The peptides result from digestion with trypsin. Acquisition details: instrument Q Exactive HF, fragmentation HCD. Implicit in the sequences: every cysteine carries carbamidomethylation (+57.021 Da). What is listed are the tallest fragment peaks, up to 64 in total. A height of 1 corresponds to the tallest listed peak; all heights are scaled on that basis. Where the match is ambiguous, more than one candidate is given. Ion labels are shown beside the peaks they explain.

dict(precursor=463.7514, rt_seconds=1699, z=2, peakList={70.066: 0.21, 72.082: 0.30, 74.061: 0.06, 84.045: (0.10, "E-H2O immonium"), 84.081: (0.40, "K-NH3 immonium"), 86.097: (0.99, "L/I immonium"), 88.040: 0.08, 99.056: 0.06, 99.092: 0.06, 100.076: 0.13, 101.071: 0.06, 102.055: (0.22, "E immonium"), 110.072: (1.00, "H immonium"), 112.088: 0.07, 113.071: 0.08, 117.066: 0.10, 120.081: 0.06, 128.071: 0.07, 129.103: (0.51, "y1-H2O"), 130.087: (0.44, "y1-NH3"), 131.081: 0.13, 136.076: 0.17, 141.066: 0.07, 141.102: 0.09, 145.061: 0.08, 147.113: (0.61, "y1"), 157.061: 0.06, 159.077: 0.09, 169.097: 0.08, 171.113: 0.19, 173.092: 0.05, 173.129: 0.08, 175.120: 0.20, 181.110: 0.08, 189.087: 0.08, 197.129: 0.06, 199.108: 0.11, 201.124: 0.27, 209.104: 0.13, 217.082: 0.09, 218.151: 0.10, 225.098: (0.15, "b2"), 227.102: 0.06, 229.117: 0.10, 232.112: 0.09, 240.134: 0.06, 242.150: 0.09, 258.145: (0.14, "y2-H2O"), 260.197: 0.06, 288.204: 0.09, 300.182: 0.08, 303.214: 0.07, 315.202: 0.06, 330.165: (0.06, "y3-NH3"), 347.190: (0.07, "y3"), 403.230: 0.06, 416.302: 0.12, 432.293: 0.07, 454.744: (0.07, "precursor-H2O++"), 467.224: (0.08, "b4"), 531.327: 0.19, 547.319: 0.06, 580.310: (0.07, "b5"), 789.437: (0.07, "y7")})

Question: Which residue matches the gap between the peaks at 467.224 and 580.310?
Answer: gap=113.086; residue=leucine or isoleucine (L/I); residue mass=113.084

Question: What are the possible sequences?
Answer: HSLELAEK
Certainty: fairly confident

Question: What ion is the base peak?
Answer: Assignment for m/z 110.072: H immonium, i.e. the immonium ion of histidine.

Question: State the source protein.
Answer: Protein CASP (C33D9.6, Q18377, Caenorhabditis elegans), residues 211 to 218.

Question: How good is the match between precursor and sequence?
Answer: Compared with the calculated m/z (463.7507), the error amounts to +1.5 ppm.

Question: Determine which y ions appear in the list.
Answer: y1, y3 and y7.